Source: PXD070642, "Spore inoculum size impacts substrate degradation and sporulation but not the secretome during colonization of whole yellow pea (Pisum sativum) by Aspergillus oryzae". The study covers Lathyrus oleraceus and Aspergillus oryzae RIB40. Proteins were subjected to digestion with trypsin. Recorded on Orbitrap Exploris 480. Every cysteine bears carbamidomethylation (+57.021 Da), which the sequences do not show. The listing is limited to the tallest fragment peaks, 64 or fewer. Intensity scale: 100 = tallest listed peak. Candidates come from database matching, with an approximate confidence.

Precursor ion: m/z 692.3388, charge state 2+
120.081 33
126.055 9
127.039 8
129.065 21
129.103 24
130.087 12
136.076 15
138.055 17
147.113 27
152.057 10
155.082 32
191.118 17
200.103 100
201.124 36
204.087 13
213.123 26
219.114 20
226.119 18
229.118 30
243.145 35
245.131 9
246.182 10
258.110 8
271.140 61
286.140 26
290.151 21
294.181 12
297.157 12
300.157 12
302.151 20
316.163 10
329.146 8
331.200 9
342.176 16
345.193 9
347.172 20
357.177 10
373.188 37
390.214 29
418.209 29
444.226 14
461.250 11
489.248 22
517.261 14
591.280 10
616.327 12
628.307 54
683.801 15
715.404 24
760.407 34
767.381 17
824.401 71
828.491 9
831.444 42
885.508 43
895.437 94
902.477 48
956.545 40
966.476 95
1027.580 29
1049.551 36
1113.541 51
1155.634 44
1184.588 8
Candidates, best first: {"AGAAFAAGCTM[+15.9949]IVK": "99%"}
PTMs: oxidation on M11
Chemical formula: C59H98N16O18S2
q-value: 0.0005
Protein match: DNA, SC020 (AO090020000216, Q2U4T0)
Protein positions: 167-180
Organism: Aspergillus oryzae
Neutral mass: 1382.663 Da
Marked peaks:
mz,ion
120.081,imm. F
129.065,b2
129.103,y1-H2O
130.087,y1-NH3
147.113,y1
191.118,AF-CO internal
200.103,b3
219.114,AF internal
243.145,a4
246.182,y2
271.140,b4
290.151,AAF internal
347.172,GAAF internal
390.214,a5
418.209,b5
461.250,a6
489.248,b6
628.307,y12++
760.407,y7-CH4SO
767.381,y6
824.401,y7
831.444,y8-CH4SO
895.437,y8
902.477,y9-CH4SO
966.476,y9
1049.551,y10-CH4SO
1113.541,y10
1184.588,y11